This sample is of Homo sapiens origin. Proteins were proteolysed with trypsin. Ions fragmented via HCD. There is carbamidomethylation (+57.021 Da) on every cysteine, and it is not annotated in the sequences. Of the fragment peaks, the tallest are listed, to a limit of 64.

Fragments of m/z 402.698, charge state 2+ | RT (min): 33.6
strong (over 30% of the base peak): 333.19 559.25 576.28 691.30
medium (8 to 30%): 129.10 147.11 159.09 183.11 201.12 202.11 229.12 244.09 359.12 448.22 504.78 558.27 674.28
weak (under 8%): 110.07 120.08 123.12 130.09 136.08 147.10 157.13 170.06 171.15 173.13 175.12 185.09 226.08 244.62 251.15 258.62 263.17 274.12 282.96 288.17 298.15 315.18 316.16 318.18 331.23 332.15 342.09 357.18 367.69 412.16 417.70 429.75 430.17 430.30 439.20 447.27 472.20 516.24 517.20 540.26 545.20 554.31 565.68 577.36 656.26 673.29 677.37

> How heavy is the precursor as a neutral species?
Using (m/z − 1.00728) × 2, the mass is 803.381 Da.

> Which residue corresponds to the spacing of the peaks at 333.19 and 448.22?
Delta = 115.03; match: aspartate (D) (residue mass 115.03).

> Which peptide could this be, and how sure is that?
LDQDWK
Probability correct: 99%
Next best: none found

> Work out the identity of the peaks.
| m/z | ion |
|---|---|
| 129.10 | y1-H2O |
| 130.09 | y1-NH3 |
| 147.11 | y1 |
| 159.09 | immonium W |
| 201.12 | a2 |
| 229.12 | b2 |
| 244.09 | int. DQ |
| 315.18 | y2-H2O |
| 316.16 | y2-NH3 |
| 333.19 | y2 |
| 357.18 | b3 |
| 359.12 | int. DQD |
| 430.17 | int. QDW |
| 448.22 | y3 |
| 472.20 | b4 |
| 545.20 | int. DQDW |
| 558.27 | y4-H2O |
| 559.25 | y4-NH3 |
| 576.28 | y4 |
| 673.29 | y5-H2O |
| 674.28 | y5-NH3 |
| 691.30 | y5 |

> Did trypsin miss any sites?
Zero.

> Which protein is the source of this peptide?
Nucleolar protein 14 (NOP14, P78316), residues 221 to 226.